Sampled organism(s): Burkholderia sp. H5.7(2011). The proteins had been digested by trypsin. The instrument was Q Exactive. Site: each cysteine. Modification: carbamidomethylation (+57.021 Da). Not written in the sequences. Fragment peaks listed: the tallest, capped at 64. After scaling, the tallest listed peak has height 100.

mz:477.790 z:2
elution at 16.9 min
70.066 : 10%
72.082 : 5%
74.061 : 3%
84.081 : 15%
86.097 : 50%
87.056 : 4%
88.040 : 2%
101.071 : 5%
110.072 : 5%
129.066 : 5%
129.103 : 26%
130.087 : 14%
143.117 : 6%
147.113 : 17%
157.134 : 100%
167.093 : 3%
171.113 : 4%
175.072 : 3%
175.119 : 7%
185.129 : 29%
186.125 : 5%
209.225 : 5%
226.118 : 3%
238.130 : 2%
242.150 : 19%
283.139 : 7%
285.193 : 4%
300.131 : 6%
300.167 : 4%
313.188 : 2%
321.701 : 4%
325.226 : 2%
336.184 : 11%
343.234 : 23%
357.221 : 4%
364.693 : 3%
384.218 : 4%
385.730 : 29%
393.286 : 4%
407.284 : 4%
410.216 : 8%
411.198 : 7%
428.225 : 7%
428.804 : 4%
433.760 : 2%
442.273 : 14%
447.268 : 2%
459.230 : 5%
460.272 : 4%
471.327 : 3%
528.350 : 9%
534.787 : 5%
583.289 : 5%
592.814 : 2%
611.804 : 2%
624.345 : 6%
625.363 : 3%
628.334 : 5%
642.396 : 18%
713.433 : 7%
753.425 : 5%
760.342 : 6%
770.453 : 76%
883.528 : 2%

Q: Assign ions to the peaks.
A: P immonium = 70.066; V immonium = 72.082; K-NH3 immonium = 84.081; L/I immonium = 86.097; N immonium = 87.056; int GA-CO = 101.071; int GA = 129.066; y1-H2O = 129.103; y1-NH3 = 130.087; int LG-CO = 143.117; y1 = 147.113; a2 = 157.134; int LG = 171.113; b2 = 185.129; int GK = 186.125; b3 = 242.150; a4 = 285.193; int GANG = 300.131; int NGK = 300.167; b4 = 313.188; y6^2 = 321.701; y3-H2O = 325.226; y3 = 343.234; y7^2 = 357.221; y8^2 = 385.730; y9-NH3^2 = 433.760; y9^2 = 442.273; y4 = 471.327; y5 = 528.350; y6-NH3 = 625.363; y6 = 642.396; y7 = 713.433; y8-NH3 = 753.425; y8 = 770.453

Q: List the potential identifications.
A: ALGANGKPVK 99%

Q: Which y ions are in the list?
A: y1, y3, y4, y5, y6, y7, y8 and y9.

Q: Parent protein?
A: Aldehyde oxidase (WK57_31545, A0AA40UWH0, Burkholderia ubonensis), residues 428 to 437 (not unique: other genes encoding it, 14).

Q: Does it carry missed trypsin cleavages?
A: Count: 0.